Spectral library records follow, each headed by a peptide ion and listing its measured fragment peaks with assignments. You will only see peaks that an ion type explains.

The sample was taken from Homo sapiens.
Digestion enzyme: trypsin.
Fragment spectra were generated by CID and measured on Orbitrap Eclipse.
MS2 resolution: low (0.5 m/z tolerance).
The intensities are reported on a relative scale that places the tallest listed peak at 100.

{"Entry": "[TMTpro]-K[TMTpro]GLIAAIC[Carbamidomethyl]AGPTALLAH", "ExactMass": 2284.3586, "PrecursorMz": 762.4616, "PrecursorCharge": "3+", "mz_values": [1065.9, 973.8, 582.0, 1030.3, 638.6, 782.6, 718.6, 753.9, 917.0, 510.9, 546.6, 722.4, 881.8, 737.6, 1010.6, 779.4], "intensity_values": [100, 79, 66, 58, 56, 53, 49, 41, 28, 27, 27, 27, 23, 22, 16, 15], "label": ["b16++", "b14++", "b6++", "b15++", "b7++", "b10++", "b8++", "b9++", "b13++", "b4++", "b5++", "y7", "b12++", "b1", "y10", "y8"]}
Reliability: firm